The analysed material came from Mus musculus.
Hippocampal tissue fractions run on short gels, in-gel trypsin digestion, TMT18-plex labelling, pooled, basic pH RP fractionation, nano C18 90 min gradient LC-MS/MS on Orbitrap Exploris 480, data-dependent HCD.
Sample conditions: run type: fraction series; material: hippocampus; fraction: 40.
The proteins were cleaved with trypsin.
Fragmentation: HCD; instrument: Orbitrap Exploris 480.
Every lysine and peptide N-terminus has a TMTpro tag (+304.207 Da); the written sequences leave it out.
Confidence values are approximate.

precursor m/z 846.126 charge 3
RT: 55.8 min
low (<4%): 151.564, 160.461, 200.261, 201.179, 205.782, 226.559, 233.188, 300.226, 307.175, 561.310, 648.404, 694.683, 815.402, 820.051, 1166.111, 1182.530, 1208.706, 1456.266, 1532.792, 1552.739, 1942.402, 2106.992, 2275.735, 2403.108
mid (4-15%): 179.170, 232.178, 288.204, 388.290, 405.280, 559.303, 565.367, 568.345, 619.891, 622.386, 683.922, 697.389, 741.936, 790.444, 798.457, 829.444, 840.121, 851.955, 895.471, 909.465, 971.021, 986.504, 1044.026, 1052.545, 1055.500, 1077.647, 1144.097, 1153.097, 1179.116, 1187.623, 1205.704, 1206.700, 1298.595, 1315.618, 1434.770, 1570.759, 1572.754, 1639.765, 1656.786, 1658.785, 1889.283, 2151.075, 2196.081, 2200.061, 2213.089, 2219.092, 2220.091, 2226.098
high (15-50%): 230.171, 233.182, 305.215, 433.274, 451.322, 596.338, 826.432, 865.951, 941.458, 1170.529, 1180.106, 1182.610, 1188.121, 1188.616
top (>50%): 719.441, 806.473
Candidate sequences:
1. QYTEDNDQKSPGNK, probability 0.99
PTMs: only the fixed ones
Matched intensity: 55%
Bond coverage: 13 of 13
From protein: GATOR2 complex protein MIOS (Mios, Q8VE19)
Residues: 435-448
Organism: Mus musculus
Measured neutral mass: 2535.356 Da
Order not fixed by the main ion series: none
Fragment matches: 305.22 = intact tag, 405.28 = a1+, 433.27 = b1+, 451.32 = y1+, 565.37 = y2+, 568.35 = a2+, 596.34 = b2+, 619.89 = y6++, 622.39 = y3+, 648.40 = internal-QKS, 683.92 = y7++, 697.39 = b3+, 719.44 = y4+, 790.44 = internal-NDQK, 798.46 = y9++, 806.47 = y5+, 826.43 = b4+, 840.12 = prec-H2O+++, 865.95 = b9++, 909.47 = b10++, 941.46 = b5+, 971.02 = y12++, 986.50 = b12++, 1044.03 = y13-NH3++, 1052.55 = y13++, 1055.50 = b6+, 1170.53 = b7+, 1298.60 = b8+